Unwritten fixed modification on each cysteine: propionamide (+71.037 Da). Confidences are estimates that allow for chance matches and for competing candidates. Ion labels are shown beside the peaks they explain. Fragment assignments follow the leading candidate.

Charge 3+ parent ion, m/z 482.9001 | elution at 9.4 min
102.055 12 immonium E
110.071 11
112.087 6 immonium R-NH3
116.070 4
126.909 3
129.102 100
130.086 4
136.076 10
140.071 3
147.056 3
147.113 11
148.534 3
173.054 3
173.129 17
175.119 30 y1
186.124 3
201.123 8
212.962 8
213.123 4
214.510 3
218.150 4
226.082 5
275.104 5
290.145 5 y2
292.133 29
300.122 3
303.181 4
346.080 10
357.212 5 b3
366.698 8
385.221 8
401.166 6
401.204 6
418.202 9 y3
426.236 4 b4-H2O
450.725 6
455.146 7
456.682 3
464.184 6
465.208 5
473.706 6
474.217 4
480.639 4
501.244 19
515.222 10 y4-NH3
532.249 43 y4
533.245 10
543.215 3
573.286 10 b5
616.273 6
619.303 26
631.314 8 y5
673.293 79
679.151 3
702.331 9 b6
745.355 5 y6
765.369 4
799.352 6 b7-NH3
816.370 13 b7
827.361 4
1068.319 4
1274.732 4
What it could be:
1. KVESEENVNQDR (very high)
Modified residues: none; Theoretical neutral mass: 1445.6746 Da; Precursor mass error: +2.6 ppm; Share of listed intensity explained: 26%; Bonds covered: 8 of 11; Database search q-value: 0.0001; Source protein: Golgi phosphoprotein 3-like (GOLPH3L, A6H7F6); Neutral mass: 1445.678 Da; Order not shown by the fragments: K1-E3, S4-E5

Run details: Sample organism: Bos taurus. The sample: strain: German Holstein; material: kidney cortex and medulla; medium: total mixed ration, 15% crude protein. The proteins had been digested by trypsin. The peptides were measured on Q Exactive HF.